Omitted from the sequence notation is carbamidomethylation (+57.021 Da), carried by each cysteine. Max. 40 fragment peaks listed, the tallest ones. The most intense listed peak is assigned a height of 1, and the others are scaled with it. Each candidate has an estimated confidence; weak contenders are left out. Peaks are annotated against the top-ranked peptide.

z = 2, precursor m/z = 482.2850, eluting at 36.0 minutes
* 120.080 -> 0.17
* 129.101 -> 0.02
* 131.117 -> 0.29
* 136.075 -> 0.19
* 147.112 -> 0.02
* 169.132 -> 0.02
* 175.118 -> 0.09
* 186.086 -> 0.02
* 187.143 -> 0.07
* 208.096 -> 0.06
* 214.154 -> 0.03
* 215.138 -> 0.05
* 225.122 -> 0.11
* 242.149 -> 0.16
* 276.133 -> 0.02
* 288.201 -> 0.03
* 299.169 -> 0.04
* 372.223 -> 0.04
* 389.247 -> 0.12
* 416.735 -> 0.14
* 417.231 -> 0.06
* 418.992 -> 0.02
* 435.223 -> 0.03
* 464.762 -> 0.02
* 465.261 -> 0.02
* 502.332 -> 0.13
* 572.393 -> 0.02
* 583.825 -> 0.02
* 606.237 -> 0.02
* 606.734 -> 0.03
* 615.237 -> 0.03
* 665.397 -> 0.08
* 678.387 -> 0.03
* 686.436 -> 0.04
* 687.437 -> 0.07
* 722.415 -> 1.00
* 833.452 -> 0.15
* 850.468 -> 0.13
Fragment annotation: 175.118 (y1 +R) | 288.201 (y2 +L) | 389.247 (y3 +T) | 502.332 (y4 +I) | 665.397 (y5 +Y) | 722.415 (y6 +G) | 850.468 (y7 +Q) | 242.149 (b2 +LQ) | 299.169 (b3 +G) | 372.223 (y3-17) | 833.452 (y7-17) | 416.735 (y7-18^2) | 417.231 (y7-17^2) | 225.122 (b2-17) | 214.154 (a2) | 186.086 (int(QG)) | 187.143 (int(IT-28)) | 215.138 (int(IT)) | 435.223 (int(GYIT)) | 136.075 (imm. Y)
Match: LQGYITLR 99%
Formula: C44H74N12O12 | Monoisotopic mass: 962.5549 Da | Error: +0.6 ppm | Matched intensity: 75% | Cleavages seen: 7 of 7 | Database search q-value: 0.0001 | From protein: TBC1 domain family member 15 (tbc-14, A0A164D380) | Residues whose order the peaks leave open: none

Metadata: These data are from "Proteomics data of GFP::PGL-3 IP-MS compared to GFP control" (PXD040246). The analysed material came from Caenorhabditis elegans. The sample: material: embryos; treatment: heat stress (26 °C); extract: GFP-Trap immunoprecipitation. The peptides result from digestion with trypsin. Fragment spectra were generated by HCD and measured on Orbitrap Exploris 480.